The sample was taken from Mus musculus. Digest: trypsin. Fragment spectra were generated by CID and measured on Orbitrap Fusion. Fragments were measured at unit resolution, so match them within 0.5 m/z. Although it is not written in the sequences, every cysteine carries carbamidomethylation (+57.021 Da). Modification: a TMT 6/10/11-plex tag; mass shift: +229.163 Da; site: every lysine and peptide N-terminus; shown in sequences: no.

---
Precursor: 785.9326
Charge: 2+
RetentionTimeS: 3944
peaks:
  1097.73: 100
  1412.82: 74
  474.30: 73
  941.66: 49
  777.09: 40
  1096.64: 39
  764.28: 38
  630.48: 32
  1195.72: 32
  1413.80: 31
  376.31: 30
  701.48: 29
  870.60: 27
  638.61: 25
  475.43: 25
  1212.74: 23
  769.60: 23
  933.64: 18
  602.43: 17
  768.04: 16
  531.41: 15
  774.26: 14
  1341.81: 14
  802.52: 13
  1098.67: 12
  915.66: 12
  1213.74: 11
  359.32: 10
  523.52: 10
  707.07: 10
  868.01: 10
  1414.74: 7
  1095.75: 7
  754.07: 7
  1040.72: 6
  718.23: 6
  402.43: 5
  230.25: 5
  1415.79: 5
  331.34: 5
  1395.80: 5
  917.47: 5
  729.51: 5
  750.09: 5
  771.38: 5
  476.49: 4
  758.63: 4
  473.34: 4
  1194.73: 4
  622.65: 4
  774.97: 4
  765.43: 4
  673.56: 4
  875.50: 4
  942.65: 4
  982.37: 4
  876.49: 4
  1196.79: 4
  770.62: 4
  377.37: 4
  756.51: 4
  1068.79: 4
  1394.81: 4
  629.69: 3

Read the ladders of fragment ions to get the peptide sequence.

The precursor ion at m/z 785.9326 carries charge 2+, so its neutral mass is 1569.851 Da.

y ladder (C-terminus first), start = water + proton (19.018):
y1 376.31: +357.29 = K(+229.16)
y2 475.43: +99.12 = V
y3 638.61: +163.18 = Y
y4 769.60: +130.99 = M
y5 870.60: +101.00 = T
y6 941.66: +71.06 = A
y7 1040.72: +99.06 = V
y8 1097.73: +57.01 = G
y9 1212.74: +115.01 = D
MH+ minus the last y ion: 358.12 = E with the terminal +229.16

From a start of one proton (1.007), the b ions read from the N-terminal end:
b1 359.32: +358.31 = E with the terminal +229.16
b2 474.30: +114.98 = D
b3 531.41: +57.11 = G
b4 630.48: +99.07 = V
b5 701.48: +71.00 = A
b6 802.52: +101.04 = T
b7 933.64: +131.12 = M
b8 1096.64: +163.00 = Y
b9 1195.72: +99.08 = V
MH+ less water exceeds the last b ion by 357.13, corresponding to K(+229.16)

The matched peptide is EDGVATMYVK, calculated mass 1569.848 Da.

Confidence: firm
Fragment assignments:
ion	m/z
a1	331.34
b1	359.32
y1	376.31
y1 isotope	377.37
b2	474.30
y2	475.43
y2 isotope	476.49
b3	531.41
a4	602.43
b4	630.48
y3	638.61
a5	673.56
b5	701.48
y4	769.60
y4 isotope	770.62
precursor-18(2+)	777.09
b6	802.52
y5	870.60
b7-18	915.66
b7	933.64
y6	941.66
y6 isotope	942.65
y7	1040.72
b8	1096.64
y8	1097.73
y8 isotope	1098.67
y9-18	1194.73
b9	1195.72
b9 isotope	1196.79
y9	1212.74
y9 isotope	1213.74